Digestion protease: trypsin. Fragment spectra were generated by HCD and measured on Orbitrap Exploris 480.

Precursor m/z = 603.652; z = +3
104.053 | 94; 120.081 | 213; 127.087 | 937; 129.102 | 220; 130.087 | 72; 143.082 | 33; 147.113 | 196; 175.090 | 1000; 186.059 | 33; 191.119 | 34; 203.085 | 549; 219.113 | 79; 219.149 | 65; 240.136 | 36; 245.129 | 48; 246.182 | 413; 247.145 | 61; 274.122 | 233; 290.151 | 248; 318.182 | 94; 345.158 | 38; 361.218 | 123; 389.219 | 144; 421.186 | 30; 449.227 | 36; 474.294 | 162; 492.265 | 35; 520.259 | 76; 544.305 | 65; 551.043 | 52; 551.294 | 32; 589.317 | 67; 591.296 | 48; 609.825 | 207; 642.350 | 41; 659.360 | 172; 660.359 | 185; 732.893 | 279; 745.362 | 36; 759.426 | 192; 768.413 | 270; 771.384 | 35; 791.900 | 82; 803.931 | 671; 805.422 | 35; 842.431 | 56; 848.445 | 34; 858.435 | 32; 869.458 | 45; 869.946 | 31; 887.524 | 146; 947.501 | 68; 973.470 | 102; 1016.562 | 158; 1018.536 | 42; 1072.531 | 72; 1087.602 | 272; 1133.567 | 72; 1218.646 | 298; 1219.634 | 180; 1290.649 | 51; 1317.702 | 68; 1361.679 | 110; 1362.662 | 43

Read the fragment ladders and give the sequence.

For precursor m/z 603.652 and charge 3+: neutral mass 1807.934 Da.

y ions, from the C-terminus, starting at water plus a proton (19.018):
y1 147.113: +128.095 = K
y2 246.182: +99.069 = V
y4 474.294: +228.112 = possibly D + L/I, or E + V, or M + P
y5 589.317: +115.023 = D
y6 660.359: +71.042 = A
y7 759.426: +99.067 = V
y8 887.524: +128.098 = K
y9 1016.562: +129.038 = E
y10 1087.602: +71.040 = A
y11 1218.646: +131.044 = M
y12 1317.702: +99.056 = V
From the final y ion to the full peptide (MH+): 491.24 = a gap, not read here

b ions, from the N-terminus, starting at a proton (1.007):
b2 203.085: +202.078 = possibly A + M, or C + V, or D + S, or T + T
b3 274.122: +71.037 = A
b4 345.158: +71.036 = A
b6 591.296: +246.138 = possibly F + V

b 345.158 plus y 1317.702 differs from the neutral mass plus two protons by 147.09 = F

These singly charged ions give only part of the sequence: [202.078 Da]AAFVMAEKVAD[228.112 Da]VK.

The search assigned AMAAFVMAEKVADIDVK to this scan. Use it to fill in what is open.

202.078 = AM (calculated 202.078)
228.112 = ID (calculated 228.111)
The whole peptide comes to 1807.921 Da, against 1807.934 measured.

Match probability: 0.99
Fragment assignments: 147.113 = y1; 246.182 = y2; 474.294 = y4; 589.317 = y5; 660.359 = y6; 759.426 = y7; 887.524 = y8; 1016.562 = y9; 1087.602 = y10; 544.305 = y10++; 1218.646 = y11; 609.825 = y11++; 1317.702 = y12; 659.360 = y12++; 732.893 = y13++; 768.413 = y14++; 803.931 = y15++; 869.458 = y16++; 203.085 = b2; 274.122 = b3; 345.158 = b4; 591.296 = b6; 129.102 = y1-H2O; 130.087 = y1-NH3; 642.350 = y6-H2O; 175.090 = a2; 143.082 = internal-AA; 191.119 = internal-AF-CO; 219.113 = internal-AF; 219.149 = internal-FV-CO; 247.145 = internal-FV; 290.151 = internal-AAF; 318.182 = internal-AFV; 389.219 = internal-AAFV; 449.227 = internal-AFVM; 104.053 = immonium M; 120.081 = immonium F